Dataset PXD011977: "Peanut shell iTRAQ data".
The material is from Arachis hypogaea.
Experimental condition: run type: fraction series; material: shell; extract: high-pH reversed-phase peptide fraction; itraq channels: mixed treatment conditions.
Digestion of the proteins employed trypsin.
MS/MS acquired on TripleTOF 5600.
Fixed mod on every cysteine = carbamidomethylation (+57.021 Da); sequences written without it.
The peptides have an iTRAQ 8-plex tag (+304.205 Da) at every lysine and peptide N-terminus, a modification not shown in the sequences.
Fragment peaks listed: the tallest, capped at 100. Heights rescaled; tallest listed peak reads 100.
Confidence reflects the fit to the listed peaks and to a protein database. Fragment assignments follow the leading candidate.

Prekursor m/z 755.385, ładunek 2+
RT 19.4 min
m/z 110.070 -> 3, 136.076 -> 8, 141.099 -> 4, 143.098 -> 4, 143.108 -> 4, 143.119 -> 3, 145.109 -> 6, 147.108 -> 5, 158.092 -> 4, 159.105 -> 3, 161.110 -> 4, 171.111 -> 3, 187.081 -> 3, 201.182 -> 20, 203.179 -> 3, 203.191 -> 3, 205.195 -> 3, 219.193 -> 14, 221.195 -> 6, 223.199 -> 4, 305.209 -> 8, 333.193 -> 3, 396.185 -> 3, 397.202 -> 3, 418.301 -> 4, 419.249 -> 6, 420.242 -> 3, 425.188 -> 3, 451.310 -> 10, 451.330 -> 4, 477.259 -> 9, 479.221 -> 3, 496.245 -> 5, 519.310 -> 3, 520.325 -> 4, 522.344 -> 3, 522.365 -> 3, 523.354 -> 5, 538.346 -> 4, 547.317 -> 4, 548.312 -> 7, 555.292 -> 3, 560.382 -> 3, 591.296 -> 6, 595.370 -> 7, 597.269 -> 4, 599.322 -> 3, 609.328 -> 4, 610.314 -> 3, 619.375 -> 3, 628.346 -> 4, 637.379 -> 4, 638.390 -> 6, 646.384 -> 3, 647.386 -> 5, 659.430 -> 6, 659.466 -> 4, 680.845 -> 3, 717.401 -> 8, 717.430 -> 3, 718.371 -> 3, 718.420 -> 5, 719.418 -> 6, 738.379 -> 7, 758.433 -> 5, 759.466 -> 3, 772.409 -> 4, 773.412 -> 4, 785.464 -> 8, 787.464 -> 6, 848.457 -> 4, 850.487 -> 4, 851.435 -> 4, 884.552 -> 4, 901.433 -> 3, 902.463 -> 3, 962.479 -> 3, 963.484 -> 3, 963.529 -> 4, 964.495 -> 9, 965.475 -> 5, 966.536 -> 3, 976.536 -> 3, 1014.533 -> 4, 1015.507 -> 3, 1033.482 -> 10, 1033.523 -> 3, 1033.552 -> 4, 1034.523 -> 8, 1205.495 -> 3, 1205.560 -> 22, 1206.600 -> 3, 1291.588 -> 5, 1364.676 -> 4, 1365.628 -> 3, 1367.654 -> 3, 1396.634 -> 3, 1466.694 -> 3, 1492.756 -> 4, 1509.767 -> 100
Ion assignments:
| m/z | ion |
|---|---|
| 333.193 | y3 +TGR |
| 496.245 | y4 +Y |
| 609.328 | y5 +L |
| 772.409 | y6 +Y |
| 1033.523 | y8 +NF |
| 477.259 | b2 +GD |
| 591.296 | b3 +N |
| 738.379 | b4 +F |
| 901.433 | b5 +Y |
| 1014.533 | b6 +L |
| 158.092 | y1-17 |
| 479.221 | y4-17 |
| 1015.507 | y8-18 |
| 1509.767 | p |
| 136.076 | immonium Y |
Leading candidate: GDNFYLYTGR - 0.90
Modified residues: only the fixed ones; Elemental formula: C62[13C]7H100N17[15N]O20; Calculated monoisotopic mass: 1508.7566 Da; Order not shown by the fragments: G1-D2, T8-R10